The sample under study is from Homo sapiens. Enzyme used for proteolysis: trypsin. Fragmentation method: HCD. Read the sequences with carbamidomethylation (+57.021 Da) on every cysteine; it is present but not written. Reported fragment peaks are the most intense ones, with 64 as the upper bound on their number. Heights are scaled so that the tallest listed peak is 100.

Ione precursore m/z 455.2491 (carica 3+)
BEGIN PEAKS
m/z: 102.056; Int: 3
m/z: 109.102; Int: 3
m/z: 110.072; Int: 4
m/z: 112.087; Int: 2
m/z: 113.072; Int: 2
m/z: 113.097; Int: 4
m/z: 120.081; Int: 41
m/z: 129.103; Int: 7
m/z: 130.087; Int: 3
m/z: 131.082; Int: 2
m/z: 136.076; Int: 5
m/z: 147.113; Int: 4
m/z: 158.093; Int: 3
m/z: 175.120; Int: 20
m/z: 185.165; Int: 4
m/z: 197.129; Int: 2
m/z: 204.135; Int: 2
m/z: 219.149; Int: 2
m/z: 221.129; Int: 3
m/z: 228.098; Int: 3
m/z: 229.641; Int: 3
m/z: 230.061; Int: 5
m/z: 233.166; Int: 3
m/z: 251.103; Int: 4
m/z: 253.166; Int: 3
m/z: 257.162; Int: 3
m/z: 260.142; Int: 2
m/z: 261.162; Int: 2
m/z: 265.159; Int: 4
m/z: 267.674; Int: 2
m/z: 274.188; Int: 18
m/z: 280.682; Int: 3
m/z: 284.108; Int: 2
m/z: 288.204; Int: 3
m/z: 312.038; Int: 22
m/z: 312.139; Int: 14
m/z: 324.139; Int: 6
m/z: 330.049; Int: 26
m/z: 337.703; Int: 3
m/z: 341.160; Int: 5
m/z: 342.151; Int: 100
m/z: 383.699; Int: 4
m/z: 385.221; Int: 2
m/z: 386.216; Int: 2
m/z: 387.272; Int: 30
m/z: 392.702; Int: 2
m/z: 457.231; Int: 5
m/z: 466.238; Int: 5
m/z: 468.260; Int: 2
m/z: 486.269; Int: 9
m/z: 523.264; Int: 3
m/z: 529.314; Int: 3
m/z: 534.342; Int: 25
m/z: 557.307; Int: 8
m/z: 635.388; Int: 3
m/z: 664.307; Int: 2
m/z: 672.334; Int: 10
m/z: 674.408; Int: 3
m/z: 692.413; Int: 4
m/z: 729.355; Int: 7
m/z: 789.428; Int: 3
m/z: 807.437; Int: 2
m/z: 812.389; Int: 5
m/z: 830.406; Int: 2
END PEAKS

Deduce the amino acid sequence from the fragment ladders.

Neutral mass 1362.725 Da (precursor m/z 455.2491, 3+).

y series | from C-terminus | start H2O + H+ (19.018):
y1 175.120: +156.102 = R
y2 274.188: +99.068 = V
y3 387.272: +113.084 = L/I
y4 534.342: +147.070 = F
y5 635.388: +101.046 = T
y6 692.413: +57.025 = G
y7 807.437: +115.024 = D
Spacing between the final y ion and MH+: 556.30 = a gap that this step does not resolve

Series: b; read from: N-terminus; start: a proton (1.007):
b 385.221: +384.214 = a gap that this step does not resolve
b 486.269: +101.048 = T
b 557.307: +71.038 = A
b 672.334: +115.027 = D
b 729.355: +57.021 = G
b 830.406: +101.051 = T

Combined: {384.214}TADGTFLVR. These steps give only the mass of each gap. Read L as L or I.

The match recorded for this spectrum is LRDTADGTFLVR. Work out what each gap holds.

Gap 384.214 -> LRD (384.212)
Peptide mass: 1362.726 Da (calculated).

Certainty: near certain, 99%
Explained peaks: 112.087: imm. R-NH3; 120.081: imm. F; 158.093: y1-NH3; 175.120: y1; 233.166: internal FL-CO; 253.166: b2-NH3; 257.162: y2-NH3; 261.162: internal FL; 267.674: y4++; 274.188: y2; 337.703: y6-H2O++; 385.221: b3; 387.272: y3; 468.260: b4-H2O; 486.269: b4; 529.314: a5; 534.342: y4; 557.307: b5; 635.388: y5; 672.334: b6; 692.413: y6; 729.355: b7; 789.428: y7-H2O; 807.437: y7; 812.389: b8-H2O; 830.406: b8